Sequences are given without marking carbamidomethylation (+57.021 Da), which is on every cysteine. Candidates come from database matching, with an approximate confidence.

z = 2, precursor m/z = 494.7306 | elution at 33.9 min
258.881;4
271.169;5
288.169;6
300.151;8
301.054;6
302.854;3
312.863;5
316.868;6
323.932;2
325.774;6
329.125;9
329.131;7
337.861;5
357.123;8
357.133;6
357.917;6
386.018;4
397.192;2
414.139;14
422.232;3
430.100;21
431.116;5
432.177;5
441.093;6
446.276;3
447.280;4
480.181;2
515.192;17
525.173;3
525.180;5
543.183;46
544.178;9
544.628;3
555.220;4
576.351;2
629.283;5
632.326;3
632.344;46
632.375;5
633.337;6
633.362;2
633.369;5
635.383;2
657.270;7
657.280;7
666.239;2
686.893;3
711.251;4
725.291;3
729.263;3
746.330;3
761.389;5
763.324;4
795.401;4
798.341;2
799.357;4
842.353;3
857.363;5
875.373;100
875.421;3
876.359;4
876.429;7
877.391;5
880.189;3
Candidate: IY[+79.9663]GELWK
Match probability: 95%
Precursor error: -0.0 ppm | Explained intensity: 56% | Bond coverage: 5 of 6 | From protein: Protein MEMO1 (MEMO1, Q9Y316) | Location: 109-115 | Measured neutral mass: 987.447 Da
Assigned peaks: 288.169 (y4 2+); 329.125 (a2); 357.123 (b2); 414.139 (b3); 430.100 (Y[+79.9663]GE internal); 446.276 (y3); 515.192 (a4); 525.173 (b4-H2O); 543.183 (b4); 632.344 (y5); 842.353 (b6); 857.363 (y6-H2O); 875.373 (y6)

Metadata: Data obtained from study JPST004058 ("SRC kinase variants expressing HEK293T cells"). The sample was prepared from Homo sapiens. Sample conditions: strain: HEK293T; material: cell lysate; extract: TiO2 phosphopeptide enrichment. Enzyme used for proteolysis: trypsin.